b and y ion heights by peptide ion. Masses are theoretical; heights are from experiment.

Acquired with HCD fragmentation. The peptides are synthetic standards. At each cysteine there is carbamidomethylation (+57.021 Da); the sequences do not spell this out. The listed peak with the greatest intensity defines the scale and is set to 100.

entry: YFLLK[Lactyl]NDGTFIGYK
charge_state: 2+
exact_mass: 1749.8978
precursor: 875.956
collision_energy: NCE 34
311.1390|100.0 = b2
1014.4891|39.1 = y9
367.1976|33.8 = y3
1214.6052|31.2 = y10
424.2231|29.6 = b3
480.2816|22.3 = y4
785.4192|18.7 = y7
147.1128|16.6 = y1
1327.6892|15.6 = y11
900.4462|15.0 = y8
627.3501|12.8 = y5
1441.7362|11.0 = b12
310.1761|7.0 = y2
1440.7733|7.0 = y12
728.3978|4.5 = y6
END

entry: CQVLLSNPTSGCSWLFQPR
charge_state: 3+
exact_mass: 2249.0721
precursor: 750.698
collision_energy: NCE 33
1237.5782|100.0 = y10
547.2987|87.3 = y4
388.1649|82.9 = b3
175.1190|79.9 = y1
272.1717|78.7 = y2
289.0965|78.4 = b2
933.4941|67.8 = y7
660.3828|56.0 = y5
1150.5463|54.9 = y9
400.2303|50.9 = y3
501.2490|43.1 = b4
846.4621|40.4 = y6
1338.6260|32.1 = y11
1093.5248|25.0 = y8
614.3331|23.2 = b5
718.3430|18.4 = y12 2+
815.4080|17.3 = b7
701.3651|15.8 = b6
END

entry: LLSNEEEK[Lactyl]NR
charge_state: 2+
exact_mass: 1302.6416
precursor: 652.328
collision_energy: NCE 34
1077.4807|100.0 = y8
175.1190|33.1 = y1
747.3632|27.5 = y5
876.4058|20.7 = y6
227.1754|20.2 = b2
990.4487|18.8 = y7
618.3206|17.4 = y4
489.2780|11.7 = y3
289.1619|9.2 = y2
1190.5648|8.3 = y9
565.2722|5.1 = b9 2+
314.2074|3.2 = b3
END

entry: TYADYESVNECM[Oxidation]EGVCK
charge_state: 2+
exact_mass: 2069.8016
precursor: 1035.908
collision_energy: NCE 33
265.1183|100.0 = b2
463.2333|42.1 = y4
451.1823|32.4 = b4
336.1554|27.2 = b3
307.1435|21.9 = y2
147.1128|18.6 = y1
592.2759|13.9 = y5
406.2119|12.6 = y3
END

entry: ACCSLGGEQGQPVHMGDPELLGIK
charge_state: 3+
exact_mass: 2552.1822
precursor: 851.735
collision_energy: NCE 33
769.4818|100.0 = y7
981.4911|74.2 = y19 2+
1405.7509|71.5 = y13
232.0750|60.3 = b2
147.1128|41.7 = y1
317.2183|36.7 = y3
1072.5707|36.0 = y10
1209.6296|35.6 = y11
703.3790|34.4 = y13 2+
941.5302|29.7 = y9
605.3184|23.5 = y11 2+
1081.5492|21.1 = y21 2+
952.9803|19.4 = y18 2+
1038.0331|17.5 = y20 2+
430.3024|17.1 = y4
1161.5645|16.1 = y22 2+
392.1057|14.1 = b3
795.9191|13.9 = y15 2+
543.3865|11.9 = y5
260.1969|8.9 = y2
859.9484|7.1 = y16 2+
479.1377|5.7 = b4
1590.8308|4.8 = y15
END

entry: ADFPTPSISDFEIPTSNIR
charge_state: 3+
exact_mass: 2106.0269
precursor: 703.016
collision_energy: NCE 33
687.3784|100.0 = y6
1076.5735|92.3 = y9
175.1190|46.3 = y1
344.1928|25.7 = y6 2+
288.2030|22.8 = y2
590.3256|15.0 = y5
489.2780|9.3 = y4
800.4625|9.1 = y7
788.4043|6.5 = y14 2+
1278.6324|5.4 = y11
1307.5790|4.6 = b12
929.5051|4.4 = y8
187.0713|3.7 = b2
334.1397|3.5 = b3
402.2459|2.2 = y3
532.2402|1.9 = b5
END

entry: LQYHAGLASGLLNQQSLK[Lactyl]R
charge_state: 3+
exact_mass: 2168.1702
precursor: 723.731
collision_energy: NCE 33
945.5112|100.0 = y7
575.3511|71.6 = y4
1111.5895|65.5 = b11
998.5054|62.8 = b10
703.4097|59.4 = y5
175.1190|42.4 = y1
831.4683|40.1 = y6
783.4148|22.2 = b7
854.4519|21.8 = b8
375.2350|21.6 = y2
613.3093|18.0 = b5
488.3191|17.3 = y3
941.4839|15.8 = b9
1224.6736|13.2 = b12
242.1499|13.1 = b2
405.2133|12.1 = b3
670.3307|10.7 = b6
499.7563|8.1 = b10 2+
1338.7164|7.7 = b13
841.4365|4.9 = b16 2+
END

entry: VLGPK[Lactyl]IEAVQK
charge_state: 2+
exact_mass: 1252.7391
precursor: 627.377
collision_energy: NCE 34
492.7899|100.0 = y8 2+
1041.5939|88.8 = y9
687.4036|72.3 = y6
521.3006|50.3 = y9 2+
574.3195|46.9 = y5
213.1598|41.5 = b2
147.1128|36.7 = y1
887.5197|33.9 = y7
445.2769|31.1 = y4
984.5724|28.1 = y8
275.1714|23.9 = y2
270.1812|19.3 = b3
567.3501|18.4 = b5
374.2398|12.8 = y3
577.8426|9.4 = y10 2+
444.2635|5.4 = y7 2+
367.2340|4.3 = b4
1154.6780|3.4 = y10
979.5823|2.7 = b9
END

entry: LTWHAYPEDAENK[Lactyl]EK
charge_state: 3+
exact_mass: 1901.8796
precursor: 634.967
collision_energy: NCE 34
772.3777|100.0 = b6
905.4211|91.8 = y7
590.3144|78.7 = y4
609.3143|66.0 = b5
719.3570|61.0 = y5
790.3941|53.0 = y6
895.4050|35.6 = y14 2+
476.2715|33.1 = y3
1131.5165|32.1 = y9
1034.4636|29.2 = y8
147.1128|25.7 = y1
566.2618|24.7 = y9 2+
215.1390|23.6 = b2
1113.5000|20.7 = b9
538.2772|16.4 = b4
276.1554|15.9 = y2
998.4730|13.6 = b8
557.2536|11.5 = b9 2+
435.2189|6.6 = b7 2+
1294.5797|5.4 = y10
305.1608|4.9 = b5 2+
1365.6168|4.9 = y11
1184.5371|4.0 = b10
END

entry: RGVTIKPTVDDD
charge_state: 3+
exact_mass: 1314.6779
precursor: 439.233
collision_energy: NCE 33
655.4250|100.0 = b6
134.0448|85.0 = y1
527.3300|54.9 = b5
414.2459|39.0 = b4
249.0717|35.3 = y2
313.1983|20.9 = b3
427.2664|17.7 = b8 2+
376.7425|14.8 = b7 2+
534.3140|8.2 = b10 2+
476.8005|7.1 = b9 2+
214.1299|5.8 = b2
591.8275|5.1 = b11 2+
661.2675|3.8 = y6
364.0987|2.3 = y3
END